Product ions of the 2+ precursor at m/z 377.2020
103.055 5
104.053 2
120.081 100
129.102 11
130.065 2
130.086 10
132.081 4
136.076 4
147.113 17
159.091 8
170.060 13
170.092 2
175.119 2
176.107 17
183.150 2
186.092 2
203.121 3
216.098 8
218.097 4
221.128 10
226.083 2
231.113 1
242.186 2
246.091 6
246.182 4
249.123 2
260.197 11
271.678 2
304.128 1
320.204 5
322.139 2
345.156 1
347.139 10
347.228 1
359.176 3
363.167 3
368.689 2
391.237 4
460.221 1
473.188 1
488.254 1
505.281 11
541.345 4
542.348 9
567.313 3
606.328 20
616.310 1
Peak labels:
| m/z | ion |
|---|---|
| 120.081 | immonium F |
| 147.113 | y1 |
| 129.102 | y1-H2O |
| 130.086 | y1-NH3 |
| 216.098 | b3 |
| 391.237 | y3 |
| 363.167 | b4 |
| 104.053 | immonium M |
| 368.689 | parent-NH3^2 |
| 345.156 | b4-H2O |
Best candidate: ASGFLMK [0.55]

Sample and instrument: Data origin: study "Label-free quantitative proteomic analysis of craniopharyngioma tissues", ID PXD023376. This sample is of Homo sapiens origin. The sample: material: tumor tissue; clinical group: adamantinomatous craniopharyngioma. Protease: trypsin. Instrument: Q Exactive Plus, HCD.